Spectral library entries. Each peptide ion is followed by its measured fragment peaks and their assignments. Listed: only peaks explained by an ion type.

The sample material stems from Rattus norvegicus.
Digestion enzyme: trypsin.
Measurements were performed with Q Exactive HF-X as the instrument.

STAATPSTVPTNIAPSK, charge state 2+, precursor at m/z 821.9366
226.120 : 15 "internal-TAA-H2O"
242.110 : 58 "b3-H2O"
244.130 : 24 "internal-TAA"
260.120 : 42 "b3"
268.130 : 16 "internal-TPS-H2O"
286.140 : 12 "internal-TPS"
313.150 : 20 "b4-H2O"
313.190 : 6 "y3-H2O"
331.160 : 23 "b4"
331.200 : 45 "y3"
385.210 : 9 "y4-NH3"
387.190 : 11 "internal-TPST"
402.230 : 21 "y4"
432.210 : 18 "b5"
497.270 : 20 "internal-PTNIA"
606.340 : 7 "y12++"
629.360 : 4 "y6"
647.850 : 5 "y13-H2O++"
656.860 : 4 "y13++"
683.370 : 5 "y14-H2O++"
810.430 : 14 "y8-NH3"
827.460 : 96 "y8"
926.530 : 12 "y9"
1027.580 : 9 "y10"
1114.610 : 12 "y11"
1193.660 : 6 "y12-H2O"
1194.640 : 7 "y12-NH3"
1211.660 : 100 "y12"
1312.710 : 9 "y13"
1383.740 : 5 "y14"
Estimated confidence: 99%

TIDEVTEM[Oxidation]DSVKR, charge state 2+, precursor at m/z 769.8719
215.140 : 62 "b2"
229.120 : 9 "internal-ID"
303.210 : 11 "y2"
312.150 : 13 "b3-H2O"
330.170 : 53 "b3"
358.160 : 13 "internal-IDE"
402.280 : 7 "y3"
431.210 : 11 "a4"
441.200 : 14 "b4-H2O"
445.190 : 9 "internal-DEVT"
459.210 : 53 "b4"
489.310 : 39 "y4"
491.240 : 9 "y8++"
540.770 : 11 "y9++"
558.280 : 5 "b5"
596.290 : 8 "y10-H2O++"
604.340 : 15 "y5"
605.300 : 8 "y10++"
662.800 : 26 "y11++"
687.380 : 22 "y6-CH4SO"
719.340 : 11 "y12++"
737.870 : 17 "prec-CH4SO++"
751.380 : 25 "y6"
816.420 : 26 "y7-CH4SO"
880.420 : 23 "y7"
917.470 : 91 "y8-CH4SO"
963.470 : 6 "y8-H2O"
981.460 : 100 "y8"
1016.530 : 23 "y9-CH4SO"
1080.530 : 21 "y9"
1145.580 : 12 "y10-CH4SO"
1209.560 : 14 "y10"
1260.610 : 63 "y11-CH4SO"
1324.610 : 51 "y11"
Estimated confidence: 99%

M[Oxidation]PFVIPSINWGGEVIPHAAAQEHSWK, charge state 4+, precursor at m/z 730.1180
229.120 : 14 "internal-EV"
235.120 : 39 "internal-PH"
245.100 : 24 "b2"
245.130 : 11 "internal-PF"
286.140 : 18 "internal-GEV"
301.130 : 11 "internal-NW"
333.190 : 10 "y2"
343.160 : 43 "internal-GGEV"
344.200 : 14 "internal-PFV"
374.150 : 9 "b3-H2O"
392.160 : 20 "b3"
412.220 : 15 "internal-PSIN"
420.220 : 16 "y3"
463.240 : 12 "a4"
491.230 : 58 "b4"
540.320 : 20 "b5-CH4SO"
557.280 : 13 "y4"
576.320 : 15 "a5"
582.780 : 18 "y10++"
586.300 : 9 "b5-H2O"
604.320 : 88 "b5"
622.300 : 9 "y11-H2O++"
631.310 : 77 "y11++"
686.330 : 7 "y5"
687.850 : 10 "y12++"
688.350 : 12 "y12++ iso1"
770.390 : 25 "b7-H2O"
788.410 : 27 "b7"
814.380 : 8 "y6"
858.930 : 30 "y16++"
885.420 : 18 "y7"
901.480 : 12 "b8"
951.960 : 9 "y17++"
956.460 : 30 "y8"
1009.490 : 11 "y9-H2O"
1015.530 : 20 "b9"
1027.500 : 36 "y9"
1164.560 : 10 "y10"
1243.600 : 9 "y11-H2O"
1261.610 : 100 "y11"
Estimated confidence: 99%